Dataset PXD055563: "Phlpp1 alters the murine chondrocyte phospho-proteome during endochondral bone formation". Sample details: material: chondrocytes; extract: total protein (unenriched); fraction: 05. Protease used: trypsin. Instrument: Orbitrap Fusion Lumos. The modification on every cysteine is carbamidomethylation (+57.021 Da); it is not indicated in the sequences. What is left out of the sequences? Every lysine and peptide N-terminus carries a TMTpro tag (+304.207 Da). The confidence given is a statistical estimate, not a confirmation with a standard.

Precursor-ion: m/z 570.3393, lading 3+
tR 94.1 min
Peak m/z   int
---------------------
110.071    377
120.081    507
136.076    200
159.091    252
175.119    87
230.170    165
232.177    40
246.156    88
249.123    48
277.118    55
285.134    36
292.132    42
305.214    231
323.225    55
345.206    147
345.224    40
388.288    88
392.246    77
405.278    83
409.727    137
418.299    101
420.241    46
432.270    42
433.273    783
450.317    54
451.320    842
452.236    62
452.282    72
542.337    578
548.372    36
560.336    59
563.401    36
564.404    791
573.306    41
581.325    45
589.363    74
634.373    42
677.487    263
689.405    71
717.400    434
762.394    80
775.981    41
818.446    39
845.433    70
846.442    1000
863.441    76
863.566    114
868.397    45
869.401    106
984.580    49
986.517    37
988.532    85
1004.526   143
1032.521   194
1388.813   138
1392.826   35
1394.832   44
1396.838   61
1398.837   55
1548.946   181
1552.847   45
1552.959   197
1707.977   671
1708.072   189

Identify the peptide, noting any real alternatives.
QHFEWLLK
Confidence in the match: 99%

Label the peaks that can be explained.
846.442 b4 | 451.320 y1 | 564.404 y2 | 433.273 b1 | 542.337 a2 | 120.081 imm. F | 717.400 b3 | 110.071 imm. H | 677.487 y3 | 159.091 imm. W | 305.214 cleaved tag | 1032.521 b5 | 1004.526 a5 | 863.566 y4 | 405.278 a1 | 689.405 a3 | 277.118 internal FE | 249.123 internal FE-CO | 573.306 b6++ | 818.446 a4 | 285.134 internal HF

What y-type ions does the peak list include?
y1, y2, y3 and y4.

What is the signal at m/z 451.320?
What appears at m/z 451.320 is y1, namely the last residue (K), charge 1+.